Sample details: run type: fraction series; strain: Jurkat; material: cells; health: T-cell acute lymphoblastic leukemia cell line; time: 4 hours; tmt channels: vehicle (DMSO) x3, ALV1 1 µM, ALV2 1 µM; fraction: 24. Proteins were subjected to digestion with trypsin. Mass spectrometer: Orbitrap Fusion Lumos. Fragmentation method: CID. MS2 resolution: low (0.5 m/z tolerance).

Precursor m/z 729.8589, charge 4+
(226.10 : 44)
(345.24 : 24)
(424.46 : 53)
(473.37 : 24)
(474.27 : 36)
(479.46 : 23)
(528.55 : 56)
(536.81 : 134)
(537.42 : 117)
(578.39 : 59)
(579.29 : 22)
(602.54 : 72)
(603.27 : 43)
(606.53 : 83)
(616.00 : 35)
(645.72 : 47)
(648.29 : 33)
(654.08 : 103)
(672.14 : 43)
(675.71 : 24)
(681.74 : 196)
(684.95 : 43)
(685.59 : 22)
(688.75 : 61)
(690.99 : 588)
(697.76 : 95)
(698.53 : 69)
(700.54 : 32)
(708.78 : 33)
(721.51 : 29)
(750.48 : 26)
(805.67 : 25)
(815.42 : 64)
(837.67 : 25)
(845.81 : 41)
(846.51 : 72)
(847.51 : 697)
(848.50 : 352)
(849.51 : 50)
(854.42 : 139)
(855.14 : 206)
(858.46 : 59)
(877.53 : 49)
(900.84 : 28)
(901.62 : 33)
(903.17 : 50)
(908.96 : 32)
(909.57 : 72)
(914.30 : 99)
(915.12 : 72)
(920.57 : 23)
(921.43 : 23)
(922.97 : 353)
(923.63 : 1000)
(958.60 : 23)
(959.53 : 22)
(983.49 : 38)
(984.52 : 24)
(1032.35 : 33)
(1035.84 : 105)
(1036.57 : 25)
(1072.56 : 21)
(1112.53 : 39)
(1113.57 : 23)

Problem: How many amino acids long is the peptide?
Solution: Residue count: 22.

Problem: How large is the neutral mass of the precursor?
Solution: (m/z − 1.00728) × 4 = 2915.406 Da.

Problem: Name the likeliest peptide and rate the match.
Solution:
1) [TMT6plex]-GYQFEEENPLRDHPQPFEEGLR	99%

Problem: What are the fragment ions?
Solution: 345.24 (y3); 474.27 (y4); 536.81 (y9²⁺); 578.39 (b3); 579.29 (b3+i); 603.27 (y5); 654.08 (y11-H2O²⁺); 690.99 (b15³⁺); 750.48 (y6); 847.51 (y7); 848.50 (y7+i); 854.42 (b5 or b12²⁺); 903.17 (y15²⁺); 922.97 (b13²⁺); 983.49 (b6); 984.52 (b6+i); 1035.84 (b15²⁺); 1072.56 (y9); 1112.53 (b7); 1113.57 (b7+i)